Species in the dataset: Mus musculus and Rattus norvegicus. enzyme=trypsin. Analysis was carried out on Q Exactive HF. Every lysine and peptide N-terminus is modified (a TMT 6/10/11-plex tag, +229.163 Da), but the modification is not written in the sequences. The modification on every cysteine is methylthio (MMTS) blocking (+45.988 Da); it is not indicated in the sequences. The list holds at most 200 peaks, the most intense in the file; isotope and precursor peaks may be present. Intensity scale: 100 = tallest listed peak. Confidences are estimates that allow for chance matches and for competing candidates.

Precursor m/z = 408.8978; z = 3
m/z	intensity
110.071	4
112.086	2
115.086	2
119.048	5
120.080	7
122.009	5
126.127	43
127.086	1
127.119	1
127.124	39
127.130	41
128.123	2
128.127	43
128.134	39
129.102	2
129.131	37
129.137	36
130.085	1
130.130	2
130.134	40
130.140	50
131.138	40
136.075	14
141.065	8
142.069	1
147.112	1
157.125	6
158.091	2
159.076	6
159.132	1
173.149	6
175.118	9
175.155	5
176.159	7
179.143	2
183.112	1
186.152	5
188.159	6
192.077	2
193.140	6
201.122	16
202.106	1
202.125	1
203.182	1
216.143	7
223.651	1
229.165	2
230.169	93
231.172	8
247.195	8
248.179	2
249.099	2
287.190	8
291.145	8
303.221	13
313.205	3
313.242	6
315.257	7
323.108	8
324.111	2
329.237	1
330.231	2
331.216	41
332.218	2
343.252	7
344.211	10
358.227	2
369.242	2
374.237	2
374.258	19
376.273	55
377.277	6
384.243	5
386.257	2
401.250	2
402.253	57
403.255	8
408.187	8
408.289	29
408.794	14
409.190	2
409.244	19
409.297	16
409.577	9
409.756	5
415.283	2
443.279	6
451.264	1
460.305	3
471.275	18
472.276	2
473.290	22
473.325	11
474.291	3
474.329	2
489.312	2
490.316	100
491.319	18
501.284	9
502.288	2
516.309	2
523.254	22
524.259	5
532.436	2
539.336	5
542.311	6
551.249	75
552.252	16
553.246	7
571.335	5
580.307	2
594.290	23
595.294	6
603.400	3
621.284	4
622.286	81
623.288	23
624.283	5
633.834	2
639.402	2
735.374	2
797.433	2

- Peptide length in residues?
  Peptide length = 7 residues.

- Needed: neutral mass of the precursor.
  First m/z − 1.00728, then × 3: 1223.672 Da.

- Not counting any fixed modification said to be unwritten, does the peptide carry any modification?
  No, none.

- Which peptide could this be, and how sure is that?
  TACAINK
Estimated confidence: very high, 99%

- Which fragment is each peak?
  126.127 -> reporter ion, 127.119 -> reporter ion, 127.124 -> reporter ion, 127.130 -> reporter ion, 128.123 -> reporter ion, 128.127 -> reporter ion, 128.134 -> reporter ion, 129.131 -> reporter ion, 129.137 -> reporter ion, 130.130 -> reporter ion, 130.134 -> reporter ion, 130.140 -> reporter ion, 131.138 -> reporter ion, 230.169 -> tag ion, 231.172 -> tag ion M+1, 303.221 -> a1, 331.216 -> b1, 332.218 -> b1 M+1, 374.258 -> a2, 376.273 -> y1, 377.277 -> y1 M+1, 384.243 -> b2-H2O, 402.253 -> b2, 403.255 -> b2 M+1, 473.290 -> y2-NH3, 474.291 -> y2-NH3 M+1, 490.316 -> y2, 491.319 -> y2 M+1, 523.254 -> a3, 524.259 -> a3 M+1, 551.249 -> b3, 552.252 -> b3 M+1, 594.290 -> a4, 595.294 -> a4 M+1, 603.400 -> y3, 622.286 -> b4, 623.288 -> b4 M+1, 735.374 -> b5

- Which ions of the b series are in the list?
  b1, b2, b3, b4 and b5.

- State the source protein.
  Protein FAM98A (Fam98a, Q3TJZ6, Mus musculus), residues 290 to 296; it is shared, with other genes numbering 4.